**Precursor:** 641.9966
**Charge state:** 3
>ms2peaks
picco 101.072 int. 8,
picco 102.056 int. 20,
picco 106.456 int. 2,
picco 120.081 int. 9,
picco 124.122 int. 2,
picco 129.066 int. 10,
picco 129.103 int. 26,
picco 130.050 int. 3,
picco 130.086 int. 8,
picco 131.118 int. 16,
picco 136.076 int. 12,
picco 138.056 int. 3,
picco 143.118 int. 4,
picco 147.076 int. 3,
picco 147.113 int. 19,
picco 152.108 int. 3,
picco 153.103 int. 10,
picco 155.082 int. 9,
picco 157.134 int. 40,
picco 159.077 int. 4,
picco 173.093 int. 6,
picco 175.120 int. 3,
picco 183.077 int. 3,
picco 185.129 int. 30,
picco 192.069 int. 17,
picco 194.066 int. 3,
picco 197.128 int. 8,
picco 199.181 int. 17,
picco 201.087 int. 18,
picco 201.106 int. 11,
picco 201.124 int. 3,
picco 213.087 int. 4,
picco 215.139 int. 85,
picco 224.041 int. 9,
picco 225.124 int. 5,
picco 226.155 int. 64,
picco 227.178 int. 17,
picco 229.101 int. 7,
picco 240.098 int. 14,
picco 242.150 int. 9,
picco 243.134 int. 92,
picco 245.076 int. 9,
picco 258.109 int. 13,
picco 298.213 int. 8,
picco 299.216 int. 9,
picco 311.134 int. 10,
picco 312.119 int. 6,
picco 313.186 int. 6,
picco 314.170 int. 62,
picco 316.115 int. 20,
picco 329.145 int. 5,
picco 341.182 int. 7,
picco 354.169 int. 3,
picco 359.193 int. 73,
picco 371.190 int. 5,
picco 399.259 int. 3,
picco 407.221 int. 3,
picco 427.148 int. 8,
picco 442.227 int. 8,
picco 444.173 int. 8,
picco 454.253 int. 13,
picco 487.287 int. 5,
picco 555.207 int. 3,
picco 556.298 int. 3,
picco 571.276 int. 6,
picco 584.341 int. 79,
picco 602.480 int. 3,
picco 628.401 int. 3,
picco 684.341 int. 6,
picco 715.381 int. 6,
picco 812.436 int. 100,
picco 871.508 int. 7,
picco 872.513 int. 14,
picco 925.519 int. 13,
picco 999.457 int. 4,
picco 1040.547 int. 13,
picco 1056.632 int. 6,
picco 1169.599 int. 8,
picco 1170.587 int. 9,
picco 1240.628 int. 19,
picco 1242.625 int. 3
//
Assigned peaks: 101.072 -> imm. Q | 102.056 -> imm. E | 129.103 -> y1-H2O | 130.086 -> y1-NH3 | 147.113 -> y1 | 157.134 -> int(AL-CO) | 173.093 -> int(Q[+0.9840]A-CO) | 185.129 -> int(AL) | 201.087 -> int(Q[+0.9840]A) | 201.106 -> int(PM-CO) | 213.087 -> int(PD) | 215.139 -> a2 | 225.124 -> b2-H2O | 226.155 -> int(PK) | 229.101 -> int(PM) | 240.098 -> int(EQ-H2O) | 243.134 -> b2 | 245.076 -> int(ED) | 258.109 -> int(EQ) | 311.134 -> int(EQA-H2O) | 314.170 -> b3 | 316.115 -> int(AED) | 329.145 -> int(EQA) | 341.182 -> y3-H2O | 359.193 -> y3 | 371.190 -> int(LEQ) | 442.227 -> int(ALEQ) | 444.173 -> int(QAED) | 454.253 -> y8-H2O^2 | 487.287 -> y4 | 556.298 -> b5 | 584.341 -> y5 | 715.381 -> y6 | 812.436 -> y7 | 925.519 -> y8 | 999.457 -> b9 | 1040.547 -> y9 | 1169.599 -> y10 | 1240.628 -> y11
Proposed peptide: LQ[+0.9840]ALEQAEDLPMPKPDK (0.95)
Modifications: deamidation on Q2
Precursor mass error: +1.1 ppm
From protein: Iron-sulfur cluster assembly protein SufD (sufD, O32165)
Position in protein: 32-48
Taxon: Bacillus subtilis
Neutral mass: 1922.968 Da

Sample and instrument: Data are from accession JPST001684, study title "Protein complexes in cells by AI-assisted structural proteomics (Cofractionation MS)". Origin (species): Bacillus subtilis subsp. subtilis str. 168. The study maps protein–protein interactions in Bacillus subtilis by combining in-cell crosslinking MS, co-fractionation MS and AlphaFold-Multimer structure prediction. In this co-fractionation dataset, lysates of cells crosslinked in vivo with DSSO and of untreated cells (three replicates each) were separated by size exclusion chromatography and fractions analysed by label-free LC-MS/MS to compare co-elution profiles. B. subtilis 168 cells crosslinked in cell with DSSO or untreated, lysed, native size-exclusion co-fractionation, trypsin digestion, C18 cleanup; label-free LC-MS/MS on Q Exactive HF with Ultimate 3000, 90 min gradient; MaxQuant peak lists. Recorded for this sample: strain: 168. The digestion used trypsin.